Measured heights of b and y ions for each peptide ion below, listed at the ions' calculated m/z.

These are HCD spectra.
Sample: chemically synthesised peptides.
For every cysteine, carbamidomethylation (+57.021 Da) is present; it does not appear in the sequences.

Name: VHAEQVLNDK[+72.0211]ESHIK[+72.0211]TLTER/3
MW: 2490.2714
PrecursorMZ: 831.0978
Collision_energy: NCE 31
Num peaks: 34
175.119 42 y1
219.111 2 b4 2+
237.135 100 b2
283.140 4 b5 2+
304.162 1 y2
308.172 24 b3
405.209 8 y3
437.214 5 b4
518.293 5 y4
535.304 4 y8 2+
565.273 7 b5
578.820 2 y9 2+
619.341 2 y5
643.341 2 y10 2+
664.341 5 b6
743.399 3 y11 2+
777.425 3 b7
800.912 6 y12 2+
819.457 19 y6
857.934 7 y13 2+
914.476 24 y14 2+
932.541 12 y7
964.010 6 y15 2+
987.500 1 b16 2+
1028.039 3 y16 2+
1069.600 6 y8
1092.561 26 y17 2+
1094.566 1 b18 2+
1128.079 39 y18 2+
1156.632 12 y9
1285.675 3 y10
1485.791 2 y11
1714.861 2 y13
1827.945 1 y14

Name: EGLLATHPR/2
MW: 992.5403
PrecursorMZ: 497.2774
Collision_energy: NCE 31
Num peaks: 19
175.119 12 y1
187.071 39 b2
255.643 4 y4 2+
272.172 48 y2
291.161 8 y5 2+
300.155 33 b3
347.703 16 y6 2+
404.245 4 y7 2+
409.231 21 y3
413.239 2 b4
432.756 5 y8 2+
484.277 1 b5
510.278 51 y4
581.315 100 y5
585.324 1 b6
694.399 53 y6
722.383 1 b7
807.484 3 y7
864.505 4 y8

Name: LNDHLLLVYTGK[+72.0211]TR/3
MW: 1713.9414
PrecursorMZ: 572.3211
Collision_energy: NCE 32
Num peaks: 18
175.119 69 y1
228.134 34 b2
276.167 8 y2
297.156 2 b5 2+
317.680 7 y5 2+
353.698 4 b6 2+
399.211 4 y6 2+
480.220 22 b4
533.304 100 y4
593.304 15 b5
620.340 4 b11 2+
634.352 71 y5
706.388 49 b6
797.415 58 y6
819.472 31 b7
896.484 5 y7
918.541 23 b8
1081.604 2 b9

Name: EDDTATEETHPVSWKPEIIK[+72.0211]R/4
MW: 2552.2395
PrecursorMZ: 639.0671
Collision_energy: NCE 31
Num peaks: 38
175.119 18 y1
245.077 13 b2
360.104 7 b3
375.235 6 y2
414.253 93 y6 2+
461.151 3 b4
475.614 17 y11 3+
478.300 9 y7 2+
488.319 13 y3
521.300 6 y12 3+
532.189 1 b5
554.982 8 y13 3+
571.340 3 y8 2+
597.997 10 y14 3+
601.403 24 y4
614.856 12 y9 2+
641.011 13 y15 3+
664.390 11 y10 2+
674.693 50 y16 3+
698.372 22 y17 3+
712.917 70 y11 2+
730.446 13 y5
732.055 2 y18 3+
762.279 1 b7
770.397 6 y19 3+
781.446 6 y12 2+
808.740 4 y20 3+
827.499 100 y6
831.970 10 y13 2+
896.491 13 y14 2+
955.594 5 y7
961.013 16 y15 2+
992.369 1 b9
1011.536 15 y16 2+
1047.055 3 y17 2+
1141.673 1 y8
1228.705 6 y9
1424.826 8 y11

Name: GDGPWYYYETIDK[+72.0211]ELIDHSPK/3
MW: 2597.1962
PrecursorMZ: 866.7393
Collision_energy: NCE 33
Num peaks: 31
147.113 16 y1
173.056 18 b2
230.077 9 b3
244.166 56 y2
292.145 3 y5 2+
327.130 90 b4
331.198 56 y3
405.229 4 y7 2+
468.257 67 y4
513.209 28 b5
569.809 11 y9 2+
583.283 66 y5
627.322 14 y10 2+
676.273 12 b6
683.864 9 y11 2+
696.367 43 y6
734.388 30 y12 2+
798.909 17 y13 2+
809.452 50 y7
839.336 6 b7
880.441 34 y14 2+
938.494 59 y8
961.973 46 y15 2+
1043.504 30 y16 2+
1136.544 9 y17 2+
1138.610 45 y9
1253.637 100 y10
1366.721 37 y11
1467.769 41 y12
1596.812 20 y13
1759.875 10 y14

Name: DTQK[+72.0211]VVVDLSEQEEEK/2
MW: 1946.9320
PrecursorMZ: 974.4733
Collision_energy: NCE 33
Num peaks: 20
147.113 8 y1
217.082 7 b2
276.155 8 y2
345.140 20 b3
405.198 9 y3
534.241 16 y4
545.257 100 b4
644.325 30 b5
662.299 18 y5
743.393 14 b6
791.342 17 y6
842.462 5 b7
878.374 41 y7
991.458 30 y8
1106.485 62 y9
1205.553 59 y10
1286.647 6 b11
1304.622 95 y11
1403.690 46 y12
1603.806 9 y13